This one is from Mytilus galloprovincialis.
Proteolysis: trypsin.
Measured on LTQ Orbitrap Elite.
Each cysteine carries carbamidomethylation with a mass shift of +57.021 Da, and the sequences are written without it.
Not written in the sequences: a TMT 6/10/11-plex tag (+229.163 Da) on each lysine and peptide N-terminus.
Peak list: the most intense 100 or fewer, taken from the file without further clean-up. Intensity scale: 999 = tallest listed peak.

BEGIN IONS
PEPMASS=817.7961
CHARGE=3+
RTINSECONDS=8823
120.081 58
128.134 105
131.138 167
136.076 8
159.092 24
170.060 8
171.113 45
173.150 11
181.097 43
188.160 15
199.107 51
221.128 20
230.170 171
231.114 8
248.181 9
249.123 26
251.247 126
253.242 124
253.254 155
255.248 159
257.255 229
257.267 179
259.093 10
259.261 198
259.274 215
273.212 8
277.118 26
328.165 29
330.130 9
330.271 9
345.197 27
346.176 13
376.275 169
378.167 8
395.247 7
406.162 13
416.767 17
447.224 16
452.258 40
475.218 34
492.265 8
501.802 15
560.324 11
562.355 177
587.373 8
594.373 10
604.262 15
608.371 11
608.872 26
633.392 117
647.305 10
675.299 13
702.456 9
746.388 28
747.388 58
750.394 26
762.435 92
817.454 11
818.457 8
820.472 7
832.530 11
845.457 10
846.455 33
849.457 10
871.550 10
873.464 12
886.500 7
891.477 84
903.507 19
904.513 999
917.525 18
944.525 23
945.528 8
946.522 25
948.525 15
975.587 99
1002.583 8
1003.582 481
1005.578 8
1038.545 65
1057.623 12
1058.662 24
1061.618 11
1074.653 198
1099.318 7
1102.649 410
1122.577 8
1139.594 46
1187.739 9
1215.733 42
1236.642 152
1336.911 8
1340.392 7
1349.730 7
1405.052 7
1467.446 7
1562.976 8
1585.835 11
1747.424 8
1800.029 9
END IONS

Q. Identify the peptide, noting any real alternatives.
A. DKSDVVIPTFEEAWK (99%)

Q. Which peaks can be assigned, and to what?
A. y1 376.275 | y2 562.355 | y3 633.392 | y4 762.435 | y5 891.477 | y6 1038.545 | y7 1139.594 | y8 1236.642 | y9 1349.730 | b1 345.197 | b2 702.456 | b3++ 395.247 | b4 904.513 | b5 1003.582 | b6 1102.649 | b7 1215.733 | b7++ 608.371 | y5-H2O 873.464 | b4-H2O 886.500 | a5 975.587 | a6 1074.653 | a7 1187.739 | internal PT-CO 171.113 | internal PT-H2O 181.097 | internal PT 199.107 | internal TF-CO 221.128 | internal TF-H2O 231.114 | internal TF 249.123 | internal EE 259.093 | internal FE 277.118 | internal PTF-H2O 328.165 | internal EEA 330.130 | internal PTF 346.176 | internal TFE 378.167 | internal FEE 406.162 | internal PTFE 475.218 | internal KSD 560.324 | internal PTFEE 604.262 | internal PTFEEA 675.299 | imm(F) 120.081 | imm(W) 159.092 | cleaved tag 230.170 | tag reporter 128.134 | tag reporter 131.138

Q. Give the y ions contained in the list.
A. y1, y2, y3, y4, y5, y6, y7, y8 and y9.

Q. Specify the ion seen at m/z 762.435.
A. m/z 762.435 represents y4, namely the last 4 residues (EAWK), charge 1+.

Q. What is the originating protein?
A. ABC-type glutathione-S-conjugate transporter (MGAL_10B069087, A0A8B6BQI9), residues 246 to 260 (other genes whose proteins hold it: 1).

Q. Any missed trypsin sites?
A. 1: after K2.